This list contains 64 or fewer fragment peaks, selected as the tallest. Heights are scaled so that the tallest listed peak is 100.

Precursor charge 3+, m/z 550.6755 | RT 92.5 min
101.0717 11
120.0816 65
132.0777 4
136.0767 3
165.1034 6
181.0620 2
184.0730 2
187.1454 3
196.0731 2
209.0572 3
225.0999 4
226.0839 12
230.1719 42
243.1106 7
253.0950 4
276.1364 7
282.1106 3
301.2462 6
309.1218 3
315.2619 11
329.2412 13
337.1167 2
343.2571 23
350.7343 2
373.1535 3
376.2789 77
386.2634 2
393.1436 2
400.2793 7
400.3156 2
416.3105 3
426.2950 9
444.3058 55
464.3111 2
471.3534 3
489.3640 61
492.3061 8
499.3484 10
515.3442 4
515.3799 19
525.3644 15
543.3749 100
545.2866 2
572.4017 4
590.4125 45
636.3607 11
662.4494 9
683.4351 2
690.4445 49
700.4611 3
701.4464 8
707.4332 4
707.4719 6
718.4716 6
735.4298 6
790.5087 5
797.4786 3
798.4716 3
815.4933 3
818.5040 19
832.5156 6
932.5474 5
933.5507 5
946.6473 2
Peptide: [TMT6plex]-ITVFQNQTLK[TMT6plex]
Reliability: firm, 99%
Molecular formula: C70[13C]8H130N16[15N]2O20
Matched intensity: 82%
Backbone bonds with an ion: 9 of 9
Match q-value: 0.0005
Source protein: Cell division protein (Dhaf_2994, B8FYU4)
Protein positions: 525-534
Species: Desulfitobacterium hafniense
Observed mass: 1649.005 Da
Ions assigned: 101.0717 is imm Q | 120.0816 is imm F | 230.1719 is cleaved tag | 243.1106 is QN internal | 276.1364 is FQ internal | 315.2619 is a1 | 343.2571 is b1 | 350.7343 is y4-H2O 2+ | 376.2789 is y1 | 416.3105 is a2 | 426.2950 is b2-H2O | 444.3058 is b2 | 471.3534 is y2-H2O | 489.3640 is y2 | 515.3799 is a3 | 525.3644 is b3-H2O | 543.3749 is b3 | 572.4017 is y3-H2O | 590.4125 is y3 | 662.4494 is a4 | 690.4445 is b4 | 700.4611 is y4-H2O | 701.4464 is y4-NH3 | 718.4716 is y4 | 790.5087 is a5 | 815.4933 is y5-NH3 | 818.5040 is b5 | 832.5156 is y5 | 932.5474 is b6 | 933.5507 is b6 isotope

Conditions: The sample comes from Desulfitobacterium hafniense DCB-2. Experimental condition: strain: DCB-2; material: cells; extract: OFF-Gel peptide fraction; fraction: 12. The protein sample was treated with trypsin for digestion. Acquired on Orbitrap Fusion Lumos with HCD.